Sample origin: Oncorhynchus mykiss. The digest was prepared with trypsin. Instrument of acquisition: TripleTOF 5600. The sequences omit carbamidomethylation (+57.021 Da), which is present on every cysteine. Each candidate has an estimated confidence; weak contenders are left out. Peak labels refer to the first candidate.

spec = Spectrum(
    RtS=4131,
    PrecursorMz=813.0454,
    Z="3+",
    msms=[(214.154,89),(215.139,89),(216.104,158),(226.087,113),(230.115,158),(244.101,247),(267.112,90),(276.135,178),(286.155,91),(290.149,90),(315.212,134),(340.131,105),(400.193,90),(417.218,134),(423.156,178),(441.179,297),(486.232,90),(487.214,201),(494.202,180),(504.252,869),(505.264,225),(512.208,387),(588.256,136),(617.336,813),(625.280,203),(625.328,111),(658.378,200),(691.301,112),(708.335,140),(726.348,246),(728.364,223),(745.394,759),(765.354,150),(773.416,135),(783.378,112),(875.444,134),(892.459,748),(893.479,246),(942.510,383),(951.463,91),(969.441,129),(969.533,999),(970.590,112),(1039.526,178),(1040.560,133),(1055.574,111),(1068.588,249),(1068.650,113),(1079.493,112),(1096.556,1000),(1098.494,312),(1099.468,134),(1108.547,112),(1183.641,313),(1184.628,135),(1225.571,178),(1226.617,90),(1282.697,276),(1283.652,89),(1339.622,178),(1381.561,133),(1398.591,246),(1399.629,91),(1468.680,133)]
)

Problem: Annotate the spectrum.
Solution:
mz,ion
417.218,y3
504.252,y4
617.336,y5
745.394,y6
892.459,y7
1039.526,y8
1096.556,y9
1339.622,y11
1468.680,y12
340.131,b3
441.179,b4
512.208,b5
726.348,b7
783.378,b8
969.441,b9
1098.494,b10
1398.591,b13
400.193,y3-NH3
486.232,y4-H2O
728.364,y6-NH3
875.444,y7-NH3
423.156,b4-H2O
494.202,b5-H2O
708.335,b7-H2O
765.354,b8-H2O
1381.561,b13-NH3
215.139,internal LT
276.135,internal FQ

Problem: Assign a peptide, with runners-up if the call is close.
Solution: SDHTALTGWENEGFFQISQNR (firm, 99%)
Apparently also in the isolation window: TGAIVDVPVGEELLGR (2+, m/z 812.95): b3 230.115, y7 773.416, y9 969.533, y12 1282.697